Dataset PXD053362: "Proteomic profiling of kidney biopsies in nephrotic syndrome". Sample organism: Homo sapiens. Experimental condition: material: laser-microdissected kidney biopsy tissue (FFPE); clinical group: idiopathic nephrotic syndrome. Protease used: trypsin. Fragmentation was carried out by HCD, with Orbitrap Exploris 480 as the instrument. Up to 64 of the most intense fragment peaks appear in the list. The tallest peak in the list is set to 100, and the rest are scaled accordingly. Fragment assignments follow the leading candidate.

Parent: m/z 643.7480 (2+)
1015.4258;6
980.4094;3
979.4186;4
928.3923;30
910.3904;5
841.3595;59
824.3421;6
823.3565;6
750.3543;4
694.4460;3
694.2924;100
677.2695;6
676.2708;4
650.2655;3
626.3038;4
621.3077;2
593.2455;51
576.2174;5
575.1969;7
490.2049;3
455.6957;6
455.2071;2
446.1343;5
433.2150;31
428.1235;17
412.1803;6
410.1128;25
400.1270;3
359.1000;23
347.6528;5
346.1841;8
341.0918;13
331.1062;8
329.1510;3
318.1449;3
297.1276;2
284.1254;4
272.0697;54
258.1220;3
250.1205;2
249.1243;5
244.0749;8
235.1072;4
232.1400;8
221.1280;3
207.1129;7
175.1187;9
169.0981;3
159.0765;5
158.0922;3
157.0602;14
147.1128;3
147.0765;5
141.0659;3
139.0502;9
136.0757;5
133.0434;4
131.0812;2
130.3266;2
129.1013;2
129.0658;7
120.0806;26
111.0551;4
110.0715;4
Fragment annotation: y6 694.2924 | y7 841.3595 | b3 272.0697 | y5 593.2455 | y4 433.2150 | y8 928.3923 | imm F 120.0806 | b4 359.1000 | b5-H2O 428.1235 | b4-H2O 341.0918 | y1 175.1187 | a4 331.1062 | a3 244.0749 | y3 346.1841 | y2 232.1400 | SF-CO internal 207.1129 | GA internal 129.0658 | b6-H2O 575.1969 | y9 1015.4258 | y7-H2O 2+ 412.1803 | y7-H2O 823.3565 | y8-H2O 2+ 455.6957 | y7-NH3 824.3421 | y6-NH3 677.2695 | y5-NH3 576.2174 | FT internal 249.1243 | y6 2+ 347.6528 | y8-H2O 910.3904 | b5 446.1343 | AS internal 159.0765 | imm C(cam) 133.0434 | SF internal 235.1072 | y1-NH3 158.0922 | FT-CO internal 221.1280 | AS-H2O internal 141.0659 | AS-CO internal 131.0812
Potential peptides:
1. C(pyrocam)GASSFTC(cam)SNGR (likely, 70%)